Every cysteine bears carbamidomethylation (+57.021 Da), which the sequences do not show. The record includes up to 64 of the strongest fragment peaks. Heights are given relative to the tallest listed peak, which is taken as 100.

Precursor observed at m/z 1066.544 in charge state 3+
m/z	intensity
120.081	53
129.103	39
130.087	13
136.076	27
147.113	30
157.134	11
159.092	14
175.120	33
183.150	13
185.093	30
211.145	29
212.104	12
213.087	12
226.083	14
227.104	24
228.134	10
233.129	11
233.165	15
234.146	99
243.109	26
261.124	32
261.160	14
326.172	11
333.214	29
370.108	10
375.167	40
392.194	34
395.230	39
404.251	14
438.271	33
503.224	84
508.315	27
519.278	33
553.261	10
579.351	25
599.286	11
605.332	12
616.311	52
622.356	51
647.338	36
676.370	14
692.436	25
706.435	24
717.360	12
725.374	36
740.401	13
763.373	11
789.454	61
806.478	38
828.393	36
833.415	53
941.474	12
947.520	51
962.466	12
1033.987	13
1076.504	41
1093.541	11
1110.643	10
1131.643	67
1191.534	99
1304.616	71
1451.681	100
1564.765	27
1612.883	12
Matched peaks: 1451.681 (y12) | 234.146 (y2) | 1191.534 (y10) | 503.224 (int(PYNQ)) | 1304.616 (y11) | 1131.643 (b11) | 789.454 (b8-17) | 120.081 (Imm-F) | 833.415 (y7) | 616.311 (int(PYNQL)) | 622.356 (int(PSPILN)) | 1076.504 (y9) | 375.167 (int(PYN)) | 129.103 (y1-18) | 395.230 (int(LPSP)) | 806.478 (b8) | 647.338 (y6) | 438.271 (int(PILN)) | 519.278 (y5) | 261.124 (int(PY)) | 147.113 (y1) | 185.093 (int(PS)) | 333.214 (y3) | 211.145 (int(LP)) | 1564.765 (y13) | 508.315 (int(PSPIL)) | 136.076 (Imm-Y) | 243.109 (int(NQ)) | 692.436 (b7) | 579.351 (b6) | 233.165 (int(LF-28)) | 261.160 (int(LF)) | 404.251 (y4) | 159.092 (Imm-W) | 183.150 (int(LP-28)) | 1033.987 (y17^2) | 130.087 (y1-17) | 212.104 (int(NP)) | 962.466 (y8) | 213.087 (int(PD)) | 233.129 (int(PY-28)) | 157.134 (a2) | 326.172 (int(PDI)) | 228.134 (int(LN))
Best candidate: ALPSPILNPDIPYNQLFIN(+0.98)NEWQDAVSK (prob. 0.95)
Mods: deamidation on N19
Chemical formula: C147H221N35O45
Monoisotopic mass: 3196.6081 Da
Share of listed intensity explained: 80%
Species: Homo sapiens

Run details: The sample under study is from Homo sapiens. Recorded for this sample: material: kidney tissue; method: LC-MS/MS, Q Exactive HF. For these spectra the fragmentation method was HCD.